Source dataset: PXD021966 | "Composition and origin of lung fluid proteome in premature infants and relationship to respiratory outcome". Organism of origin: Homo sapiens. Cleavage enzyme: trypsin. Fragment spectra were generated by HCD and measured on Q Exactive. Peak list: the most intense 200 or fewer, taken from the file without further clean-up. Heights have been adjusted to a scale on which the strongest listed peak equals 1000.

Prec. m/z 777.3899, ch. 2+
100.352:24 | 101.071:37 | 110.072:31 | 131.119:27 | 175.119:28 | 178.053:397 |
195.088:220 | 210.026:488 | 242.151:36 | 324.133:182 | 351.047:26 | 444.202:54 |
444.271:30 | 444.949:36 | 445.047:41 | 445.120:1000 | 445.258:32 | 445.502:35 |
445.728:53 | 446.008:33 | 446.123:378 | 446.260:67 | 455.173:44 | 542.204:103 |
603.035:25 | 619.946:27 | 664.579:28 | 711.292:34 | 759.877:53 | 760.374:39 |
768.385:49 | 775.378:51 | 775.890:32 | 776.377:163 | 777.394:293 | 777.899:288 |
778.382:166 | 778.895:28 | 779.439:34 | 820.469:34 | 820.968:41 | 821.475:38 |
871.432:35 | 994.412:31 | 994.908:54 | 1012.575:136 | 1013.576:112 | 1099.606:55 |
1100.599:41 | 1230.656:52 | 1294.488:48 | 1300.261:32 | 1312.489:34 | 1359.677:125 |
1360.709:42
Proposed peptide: GHEMSPQVATLIDR (confidence 90%)
Mods: none | Molecular formula: C65H108N20O22S | Intensity explained: 29% | Backbone bonds with an ion: 5 of 13
Explained peaks: 175.119 -> y1+ +R | 1012.575 -> y9+ | 1099.606 -> y10+ +S | 1230.656 -> y11+ +M | 195.088 -> b2+ +GH | 324.133 -> b3+ +E | 455.173 -> b4+ +M | 542.204 -> b5+ +S | 768.385 -> p-H2O++ | 777.394 -> p++ | 101.071 -> Q immonium | 110.072 -> H immonium | 777.899 -> p++ M+1 | 1013.576 -> y9+ M+1